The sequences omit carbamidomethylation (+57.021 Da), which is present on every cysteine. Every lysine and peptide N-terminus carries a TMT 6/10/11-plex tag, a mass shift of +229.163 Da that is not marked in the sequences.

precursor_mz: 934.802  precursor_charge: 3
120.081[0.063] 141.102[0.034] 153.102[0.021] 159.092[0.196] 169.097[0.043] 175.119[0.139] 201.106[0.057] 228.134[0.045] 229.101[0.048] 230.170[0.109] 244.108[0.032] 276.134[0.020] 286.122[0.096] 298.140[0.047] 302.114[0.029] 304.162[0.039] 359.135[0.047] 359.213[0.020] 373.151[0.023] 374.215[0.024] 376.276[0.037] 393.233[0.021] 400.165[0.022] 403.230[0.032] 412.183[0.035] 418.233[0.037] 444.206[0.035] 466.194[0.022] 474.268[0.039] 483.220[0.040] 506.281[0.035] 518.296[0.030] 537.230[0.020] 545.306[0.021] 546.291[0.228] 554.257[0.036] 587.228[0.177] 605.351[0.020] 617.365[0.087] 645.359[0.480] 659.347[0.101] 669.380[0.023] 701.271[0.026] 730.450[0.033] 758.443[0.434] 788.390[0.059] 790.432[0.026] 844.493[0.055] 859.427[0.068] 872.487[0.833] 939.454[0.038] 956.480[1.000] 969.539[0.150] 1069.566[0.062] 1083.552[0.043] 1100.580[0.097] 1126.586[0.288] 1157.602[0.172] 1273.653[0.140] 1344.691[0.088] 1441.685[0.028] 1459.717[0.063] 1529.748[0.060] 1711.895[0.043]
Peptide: GMQVINPMGWDAFGLPAENAAVER
Chance of being right: 0.99
PTMs: only the fixed ones
Calculated mass: 2801.3832 Da
Bond coverage: 22 of 23
Source protein: Leucine--tRNA ligase, mitochondrial (LARS2, Q15031)
Protein positions: 119-142
Measured neutral mass: 2801.384 Da
Stretches of unproven order: G1-M2
Assignments:
120.081[0.063][F immonium] 141.102[0.034][int(PA-CO)] 153.102[0.021][n/a] 159.092[0.196][W immonium] 169.097[0.043][int(PA)] 175.119[0.139][y1] 201.106[0.057][int(PM-CO)] 228.134[0.045][int(QV)] 229.101[0.048][int(PM)] 230.170[0.109][cleaved tag] 244.108[0.032][int(GW)] 276.134[0.020][int(AFG)] 286.122[0.096][int(PMG)] 298.140[0.047][int(PAE)] 302.114[0.029][int(WD)] 304.162[0.039][y2] 359.135[0.047][int(GWD)] 359.213[0.020][n/a] 373.151[0.023][int(WDA)] 374.215[0.024][n/a] 376.276[0.037][n/a] 393.233[0.021][n/a] 400.165[0.022][int(NPMG)] 403.230[0.032][y3] 412.183[0.035][int(PAEN)] 418.233[0.037][b2] 444.206[0.035][n/a] 466.194[0.022][n/a] 474.268[0.039][y4] 483.220[0.040][int(PAENA)] 506.281[0.035][n/a] 518.296[0.030][a3] 537.230[0.020][n/a] 545.306[0.021][y5] 546.291[0.228][b3] 554.257[0.036][int(PAENAA)] 587.228[0.177][int(PMGWD)] 605.351[0.020][n/a] 617.365[0.087][a4] 645.359[0.480][b4] 659.347[0.101][y6] 669.380[0.023][n/a] 701.271[0.026][n/a] 730.450[0.033][a5] 758.443[0.434][b5] 788.390[0.059][y7] 790.432[0.026][n/a] 844.493[0.055][a6] 859.427[0.068][y8] 872.487[0.833][b6] 939.454[0.038][y9-NH3] 956.480[1.000][y9] 969.539[0.150][b7] 1069.566[0.062][y10] 1083.552[0.043][b8-NH3] 1100.580[0.097][b8] 1126.586[0.288][y11] 1157.602[0.172][b9] 1273.653[0.140][y12] 1344.691[0.088][y13] 1441.685[0.028][b11-NH3] 1459.717[0.063][y14] 1529.748[0.060][b12] 1711.895[0.043][n/a]

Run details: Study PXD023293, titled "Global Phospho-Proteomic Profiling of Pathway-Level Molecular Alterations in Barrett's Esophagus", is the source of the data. The sample under study is from Homo sapiens. Sample details: material: esophageal biopsy; multiplexed: Barrett's esophagus, paired adjacent normal and non-Barrett's control biopsies. The peptides result from digestion with trypsin. MS instrument: Q Exactive HF-X. Processing: isotope clusters collapsed and converted to charge 1; other peaks left as measured.